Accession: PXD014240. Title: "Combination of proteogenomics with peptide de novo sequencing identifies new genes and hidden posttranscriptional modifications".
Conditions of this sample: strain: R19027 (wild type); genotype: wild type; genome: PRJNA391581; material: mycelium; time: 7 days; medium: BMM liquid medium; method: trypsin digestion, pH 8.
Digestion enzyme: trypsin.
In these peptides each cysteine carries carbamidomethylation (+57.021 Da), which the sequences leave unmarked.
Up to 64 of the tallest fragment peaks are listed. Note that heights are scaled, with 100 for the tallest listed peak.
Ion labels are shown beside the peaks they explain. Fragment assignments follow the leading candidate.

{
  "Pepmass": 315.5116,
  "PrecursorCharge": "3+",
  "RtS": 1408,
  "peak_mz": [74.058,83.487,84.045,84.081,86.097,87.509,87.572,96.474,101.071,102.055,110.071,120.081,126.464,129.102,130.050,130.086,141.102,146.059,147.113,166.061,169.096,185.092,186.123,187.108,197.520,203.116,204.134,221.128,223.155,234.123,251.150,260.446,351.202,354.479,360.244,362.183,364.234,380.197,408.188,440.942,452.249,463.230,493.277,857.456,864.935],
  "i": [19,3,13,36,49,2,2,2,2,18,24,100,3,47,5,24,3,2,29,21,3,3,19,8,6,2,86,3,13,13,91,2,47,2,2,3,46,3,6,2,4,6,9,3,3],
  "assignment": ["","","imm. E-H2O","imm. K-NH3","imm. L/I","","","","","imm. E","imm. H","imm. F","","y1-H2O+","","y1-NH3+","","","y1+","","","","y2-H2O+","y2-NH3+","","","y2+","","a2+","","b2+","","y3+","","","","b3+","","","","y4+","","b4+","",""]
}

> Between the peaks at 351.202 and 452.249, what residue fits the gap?
Subtraction gives 101.047, which matches the residue mass of threonine (T) (101.048).

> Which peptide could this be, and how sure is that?
IHLETFGK [near certain, 99%]

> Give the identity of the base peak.
m/z 120.081 represents imm. F, namely the immonium ion of phenylalanine.

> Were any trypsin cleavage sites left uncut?
No missed sites.

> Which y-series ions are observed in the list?
y1, y2, y3 and y4.

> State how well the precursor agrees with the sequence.
Computed m/z 315.5115, giving +0.3 ppm error.